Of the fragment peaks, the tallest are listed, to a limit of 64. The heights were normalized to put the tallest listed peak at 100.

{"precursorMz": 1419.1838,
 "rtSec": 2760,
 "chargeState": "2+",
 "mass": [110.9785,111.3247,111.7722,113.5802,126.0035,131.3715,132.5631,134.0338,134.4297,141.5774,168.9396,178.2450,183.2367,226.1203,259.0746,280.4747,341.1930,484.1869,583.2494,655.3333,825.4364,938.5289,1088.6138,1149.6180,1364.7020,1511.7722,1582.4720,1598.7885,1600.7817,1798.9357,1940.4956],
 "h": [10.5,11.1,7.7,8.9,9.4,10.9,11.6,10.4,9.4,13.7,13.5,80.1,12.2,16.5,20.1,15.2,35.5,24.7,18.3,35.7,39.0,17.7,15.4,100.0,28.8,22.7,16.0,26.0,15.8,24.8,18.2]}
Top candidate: EM[+15.9949]VGSVEQYSLSFSQPNLGIWQHGK, probability 0.90
Elemental formula: C126H189N33O40S; Error: +1.4 ppm; Cleavages seen: 9 of 24; Precursor neutral mass: 2836.353 Da; Order taken from the database: E1-Y9, S10-L11, S14-Q15, P16-N17, G19-I20, W21-Q22, H23-K25
Fragment assignments: 226.12: internal QP | 259.07: b2-H2O | 341.19: y3 | 655.33: y5 | 825.44: y7 | 938.53: y8 | 1149.62: y10 | 1364.70: y12 | 1511.77: y13 | 1598.79: y14 | 1798.94: y16

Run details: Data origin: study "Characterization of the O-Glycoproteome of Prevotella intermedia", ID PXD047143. The sample was prepared from Prevotella intermedia ATCC 25611 = DSM 20706. Recorded for this sample: strain: ATCC 25611. The protease here was trypsin. Tandem mass spectra were obtained on Orbitrap Fusion Lumos.